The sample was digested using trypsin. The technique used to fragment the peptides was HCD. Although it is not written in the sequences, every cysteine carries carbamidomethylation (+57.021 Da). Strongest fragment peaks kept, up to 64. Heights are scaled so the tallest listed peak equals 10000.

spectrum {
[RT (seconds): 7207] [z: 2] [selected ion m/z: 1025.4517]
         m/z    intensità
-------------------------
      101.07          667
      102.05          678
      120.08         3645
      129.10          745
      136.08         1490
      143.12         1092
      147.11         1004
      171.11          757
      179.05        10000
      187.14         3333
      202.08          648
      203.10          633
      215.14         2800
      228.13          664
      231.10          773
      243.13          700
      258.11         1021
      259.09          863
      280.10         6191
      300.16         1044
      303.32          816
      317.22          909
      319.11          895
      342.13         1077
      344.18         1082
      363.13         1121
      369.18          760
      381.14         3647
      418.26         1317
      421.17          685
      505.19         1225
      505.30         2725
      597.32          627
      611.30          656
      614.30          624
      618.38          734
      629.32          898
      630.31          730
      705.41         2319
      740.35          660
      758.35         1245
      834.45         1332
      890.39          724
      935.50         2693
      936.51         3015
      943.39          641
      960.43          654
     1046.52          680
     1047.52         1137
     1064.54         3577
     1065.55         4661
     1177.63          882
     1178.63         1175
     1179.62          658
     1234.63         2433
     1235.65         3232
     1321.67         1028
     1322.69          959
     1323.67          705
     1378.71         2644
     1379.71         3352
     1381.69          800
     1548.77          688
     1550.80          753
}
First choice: EETYYQESAGVADLITTC
Estimated confidence: 60%
Not ruled out: none of these (prob. 40%)
Measured neutral mass: 2048.889 Da
Identified fragments:
179.05,y1
280.10,y2
381.14,y3
259.09,b2
363.13,y3-H2O
342.13,b3-H2O
505.19,b4-H2O
102.05,a1
231.10,a2
228.13,internal AGV
300.16,internal ADL
421.17,internal YQE
101.07,imm. Q
136.08,imm. Y